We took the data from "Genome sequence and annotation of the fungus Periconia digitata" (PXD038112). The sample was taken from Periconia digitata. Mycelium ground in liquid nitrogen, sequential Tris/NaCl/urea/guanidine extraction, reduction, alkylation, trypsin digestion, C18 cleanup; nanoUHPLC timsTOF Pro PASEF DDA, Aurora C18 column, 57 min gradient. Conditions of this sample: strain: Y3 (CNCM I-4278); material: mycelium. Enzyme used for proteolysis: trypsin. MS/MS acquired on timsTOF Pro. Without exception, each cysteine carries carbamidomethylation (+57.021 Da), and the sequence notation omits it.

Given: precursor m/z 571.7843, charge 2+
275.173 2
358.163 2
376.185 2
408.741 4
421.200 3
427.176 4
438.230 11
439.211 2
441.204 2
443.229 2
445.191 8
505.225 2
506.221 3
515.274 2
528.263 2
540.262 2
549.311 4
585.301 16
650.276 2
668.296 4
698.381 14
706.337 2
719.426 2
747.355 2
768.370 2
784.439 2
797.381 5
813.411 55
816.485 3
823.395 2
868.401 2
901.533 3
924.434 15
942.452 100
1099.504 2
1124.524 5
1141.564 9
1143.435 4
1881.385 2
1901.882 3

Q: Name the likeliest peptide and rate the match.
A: SLEDLFYQK
Assignment confidence: very strong

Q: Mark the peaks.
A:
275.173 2 y2
358.163 2 unknown
376.185 2 DLF internal
408.741 4 unknown
421.200 3 y3-NH3
427.176 4 b4-H2O
438.230 11 y3
439.211 2 unknown
441.204 2 unknown
443.229 2 unknown
445.191 8 b4
505.225 2 EDLF internal
506.221 3 unknown
515.274 2 unknown
528.263 2 unknown
540.262 2 b5-H2O
549.311 4 unknown
585.301 16 y4
650.276 2 unknown
668.296 4 unknown
698.381 14 y5
706.337 2 unknown
719.426 2 unknown
747.355 2 unknown
768.370 2 unknown
784.439 2 unknown
797.381 5 unknown
813.411 55 y6
816.485 3 unknown
823.395 2 unknown
868.401 2 b7
901.533 3 unknown
924.434 15 y7-H2O
942.452 100 y7
1099.504 2 unknown
1124.524 5 unknown
1141.564 9 unknown
1143.435 4 unknown
1881.385 2 unknown
1901.882 3 unknown

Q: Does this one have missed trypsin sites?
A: None.

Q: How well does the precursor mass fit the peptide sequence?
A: Taking 571.7900 as the calculated m/z, the error equals -10.1 ppm.

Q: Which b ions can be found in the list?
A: b4 and b7.

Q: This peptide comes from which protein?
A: V-type proton ATPase subunit (PDIGIT_LOCUS15627, A0A9W4UUH1), residues 304 to 312.